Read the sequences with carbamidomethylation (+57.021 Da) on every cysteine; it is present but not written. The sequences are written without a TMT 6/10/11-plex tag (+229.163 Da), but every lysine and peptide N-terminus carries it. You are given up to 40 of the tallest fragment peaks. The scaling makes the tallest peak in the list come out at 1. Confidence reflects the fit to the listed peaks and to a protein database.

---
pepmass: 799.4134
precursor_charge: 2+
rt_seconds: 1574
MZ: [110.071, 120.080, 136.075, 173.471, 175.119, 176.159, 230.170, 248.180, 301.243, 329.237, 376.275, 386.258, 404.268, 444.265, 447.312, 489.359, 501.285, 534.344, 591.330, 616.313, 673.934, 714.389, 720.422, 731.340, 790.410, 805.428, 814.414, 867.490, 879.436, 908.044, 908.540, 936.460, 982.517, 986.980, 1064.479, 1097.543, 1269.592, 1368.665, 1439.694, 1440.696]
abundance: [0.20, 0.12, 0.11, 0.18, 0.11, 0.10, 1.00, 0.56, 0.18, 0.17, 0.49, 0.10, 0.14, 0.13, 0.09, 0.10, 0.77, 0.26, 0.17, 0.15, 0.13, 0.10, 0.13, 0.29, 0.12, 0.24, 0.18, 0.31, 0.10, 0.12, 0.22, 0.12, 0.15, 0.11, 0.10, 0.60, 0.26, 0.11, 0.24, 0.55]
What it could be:
1. VGDDDFWGTK (0.99)
Modified residues: only the fixed ones | Error: -4.2 ppm | Protein: lytic cellulose monooxygenase (C4-dehydrogenating) (CTHT_0022130, G0S408) | Organism: Chaetomium thermophilum | Measured neutral mass: 1596.812 Da | Stretches of unproven order: G8-T9
Assigned peaks:
120.08  Imm-F
230.17  intact tag
301.24  a1
329.24  b1
376.28  y1
386.26  b2
501.29  b3
534.34  y3
616.31  b4
720.42  y4
731.34  b5
790.41  p-H2O++
867.49  y5
982.52  y6
1064.48  b7
1097.54  y7
1269.59  y9

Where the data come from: The material is from Thermochaetoides thermophila. Experimental condition: strain: CGMCC 3.17990; material: mycelium; medium: CCM medium; time: 3 days growth; temperature: 30, 50 and 55 °C mixed in one TMT set; fraction: 1. Protease for the digest: trypsin. Fragmentation was carried out by HCD, with Q Exactive Plus as the instrument.